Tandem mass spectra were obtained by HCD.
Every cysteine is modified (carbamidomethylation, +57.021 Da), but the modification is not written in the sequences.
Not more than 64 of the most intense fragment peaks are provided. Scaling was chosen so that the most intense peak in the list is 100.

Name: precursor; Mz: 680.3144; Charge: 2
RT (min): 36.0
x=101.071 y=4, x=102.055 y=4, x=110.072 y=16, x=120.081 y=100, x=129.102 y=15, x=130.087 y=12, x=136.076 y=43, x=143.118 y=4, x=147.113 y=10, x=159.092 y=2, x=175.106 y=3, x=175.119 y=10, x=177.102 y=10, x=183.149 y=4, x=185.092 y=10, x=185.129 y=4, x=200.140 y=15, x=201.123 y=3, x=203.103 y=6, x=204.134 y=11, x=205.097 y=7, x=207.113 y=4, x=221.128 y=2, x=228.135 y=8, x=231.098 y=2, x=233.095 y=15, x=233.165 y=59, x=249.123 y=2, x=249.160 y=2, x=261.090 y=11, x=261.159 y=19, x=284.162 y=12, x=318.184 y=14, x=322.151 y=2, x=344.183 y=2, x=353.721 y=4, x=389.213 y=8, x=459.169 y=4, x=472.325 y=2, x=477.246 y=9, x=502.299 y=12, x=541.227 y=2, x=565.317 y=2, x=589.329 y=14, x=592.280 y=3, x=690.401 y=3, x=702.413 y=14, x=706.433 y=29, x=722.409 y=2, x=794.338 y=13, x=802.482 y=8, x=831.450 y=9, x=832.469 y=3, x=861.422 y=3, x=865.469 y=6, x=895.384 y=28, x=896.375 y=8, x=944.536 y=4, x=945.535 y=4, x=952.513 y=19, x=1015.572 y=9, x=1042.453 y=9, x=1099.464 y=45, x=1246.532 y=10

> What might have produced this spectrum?
  IFGFTDSDCIGK, 0.99

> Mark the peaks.
120.081 [immonium F], 233.165 [a2], 1099.464 [y10], 895.384 [y8], 261.159 [b2], 129.102 [y1-H2O], 318.184 [b3], 794.338 [y7], 130.087 [y1-NH3], 204.134 [y2], 177.102 [FG-CO internal], 1246.532 [y11], 147.113 [y1], 1042.453 [y9], 477.246 [y4], 205.097 [FG internal], 592.280 [y5], 249.123 [FT internal], 221.128 [FT-CO internal], 541.227 [y10-H2O++]

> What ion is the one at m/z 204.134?
The m/z 204.134 peak is y2, meaning the last 2 residues (GK), charge 1+.

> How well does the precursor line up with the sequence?
Error -2.5 ppm vs. calculated m/z 680.3161.